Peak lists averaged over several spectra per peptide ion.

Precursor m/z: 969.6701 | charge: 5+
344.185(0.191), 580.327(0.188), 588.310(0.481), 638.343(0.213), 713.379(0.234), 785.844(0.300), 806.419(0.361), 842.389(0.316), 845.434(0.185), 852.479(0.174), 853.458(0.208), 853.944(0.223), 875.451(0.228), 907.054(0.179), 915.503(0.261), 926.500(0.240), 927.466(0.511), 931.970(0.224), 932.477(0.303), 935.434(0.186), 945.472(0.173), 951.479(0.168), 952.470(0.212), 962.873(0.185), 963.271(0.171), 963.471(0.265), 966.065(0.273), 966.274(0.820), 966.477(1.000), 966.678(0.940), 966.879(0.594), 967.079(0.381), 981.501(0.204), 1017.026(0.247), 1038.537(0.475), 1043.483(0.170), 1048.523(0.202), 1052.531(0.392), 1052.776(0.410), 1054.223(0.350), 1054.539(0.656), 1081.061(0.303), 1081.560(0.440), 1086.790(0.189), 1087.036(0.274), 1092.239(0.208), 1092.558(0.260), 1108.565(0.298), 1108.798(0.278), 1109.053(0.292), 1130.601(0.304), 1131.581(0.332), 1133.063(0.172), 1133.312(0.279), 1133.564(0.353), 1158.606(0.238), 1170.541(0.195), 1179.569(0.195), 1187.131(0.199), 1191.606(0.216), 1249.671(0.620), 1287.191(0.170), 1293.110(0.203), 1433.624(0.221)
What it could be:
* WQVSHGPFESYDHLGETN[+0.9840]WSLLVQAVNHWHEPTAALMRPFR - probable
Modifications: deamidation on N18
Monoisotopic mass: 4843.3143 Da
Protein match: Ribosomal protein uL16 3-hydroxylase (roxA, P27431)
Location: 61-101
Species: Escherichia coli
Annotated peaks:
parent-NH3⁵⁺ iso1	966.48
parent-NH3⁵⁺ iso2	966.68
parent-NH3⁵⁺	966.27
y27³⁺	1054.54
parent-NH3⁵⁺ iso3	966.88
y18²⁺ iso1	1081.56
y13²⁺	806.42
b14²⁺	842.39
y19²⁺	1130.60
y18²⁺	1081.06
y15²⁺ iso1	932.48
b13²⁺	785.84
parent-H2O⁵⁺	966.07
y28³⁺ iso1	1092.56
y17²⁺	1017.03
y12²⁺	713.38
y15²⁺	931.97
b12	1433.62
y28³⁺	1092.24
y16²⁺	981.50
b22²⁺	1293.11
y20²⁺	1187.13
y10²⁺	580.33
b16²⁺	935.43
y22²⁺	1287.19

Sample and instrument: The sample was prepared from Escherichia coli. The technique used to fragment the peptides was HCD.